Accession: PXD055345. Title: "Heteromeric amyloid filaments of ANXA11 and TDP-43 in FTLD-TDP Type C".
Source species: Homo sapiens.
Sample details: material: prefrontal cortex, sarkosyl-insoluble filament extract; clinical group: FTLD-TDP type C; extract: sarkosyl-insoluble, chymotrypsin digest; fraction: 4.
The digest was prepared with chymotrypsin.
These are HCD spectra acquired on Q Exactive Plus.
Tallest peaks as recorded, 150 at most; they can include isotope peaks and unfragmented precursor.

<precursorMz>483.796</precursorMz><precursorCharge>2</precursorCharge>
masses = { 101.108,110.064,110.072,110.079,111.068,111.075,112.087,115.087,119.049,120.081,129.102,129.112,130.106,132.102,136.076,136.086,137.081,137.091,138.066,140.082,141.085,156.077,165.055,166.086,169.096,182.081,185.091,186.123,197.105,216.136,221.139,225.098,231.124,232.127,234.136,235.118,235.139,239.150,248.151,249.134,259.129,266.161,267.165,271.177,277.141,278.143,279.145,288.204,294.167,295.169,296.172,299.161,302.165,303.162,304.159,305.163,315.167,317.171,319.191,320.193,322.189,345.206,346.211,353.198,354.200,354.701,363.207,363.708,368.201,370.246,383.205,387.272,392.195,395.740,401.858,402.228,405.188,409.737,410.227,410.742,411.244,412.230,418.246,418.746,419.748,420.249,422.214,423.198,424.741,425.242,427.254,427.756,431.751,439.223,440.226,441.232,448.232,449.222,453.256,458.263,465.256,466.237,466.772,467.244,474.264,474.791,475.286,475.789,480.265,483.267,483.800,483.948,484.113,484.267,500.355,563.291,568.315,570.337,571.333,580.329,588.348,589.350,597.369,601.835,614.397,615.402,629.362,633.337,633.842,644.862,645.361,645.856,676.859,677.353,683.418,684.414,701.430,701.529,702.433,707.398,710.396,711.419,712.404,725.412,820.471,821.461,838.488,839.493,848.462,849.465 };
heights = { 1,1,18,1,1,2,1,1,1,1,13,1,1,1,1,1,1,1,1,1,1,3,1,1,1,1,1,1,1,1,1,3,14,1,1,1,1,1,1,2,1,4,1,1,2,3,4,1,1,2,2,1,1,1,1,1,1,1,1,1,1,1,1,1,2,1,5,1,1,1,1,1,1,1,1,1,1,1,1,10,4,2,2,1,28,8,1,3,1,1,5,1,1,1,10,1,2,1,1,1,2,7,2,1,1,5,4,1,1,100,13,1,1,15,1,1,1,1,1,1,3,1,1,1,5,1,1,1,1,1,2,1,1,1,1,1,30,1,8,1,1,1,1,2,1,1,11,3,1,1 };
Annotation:
  132.102 y1 +L
  288.204 y2 +R
  387.272 y3 +V
  500.355 y4 +I
  614.397 y5 +N
  701.430 y6 +S
  838.488 y7 +H
  419.748 y7(2+)
  266.161 b2 +KH
  418.246 b7(2+)
  271.177 y2-17
  370.246 y3-17
  597.369 y5-17
  683.418 y6-18
  820.471 y7-18
  821.461 y7-17
  410.742 y7-18(2+)
  248.151 b2-18
  249.134 b2-17
  449.222 b4-18
  563.291 b5-17
  409.737 b7-17(2+)
  101.108 a1
  474.791 parent-18(2+)
  475.286 parent-17(2+)
  197.105 HS-28 internal
  225.098 HS internal
  315.167 SNI internal
  110.072 imm(H)
  112.087 imm(R-17)
  129.112 imm(R)
  111.075 imm(H) M+1
  267.165 b2 M+1
  411.244 y7-18(2+) M+1
  418.746 b7(2+) M+1
  420.249 y7(2+) M+1
  475.789 parent-17(2+) M+1
  615.402 y5 M+1
  702.433 y6 M+1
  839.493 y7 M+1
Call: KHSNIVRL
Estimated confidence: 99%
Formula: C42H75N15O11
Theoretical neutral mass: 965.5770 Da
Share of listed intensity explained: 38%
Source protein: Calcium/calmodulin-dependent protein kinase type II subunit beta (CAMK2B, Q13554)
Protein positions: 69-76
Residues the ladder does not order: none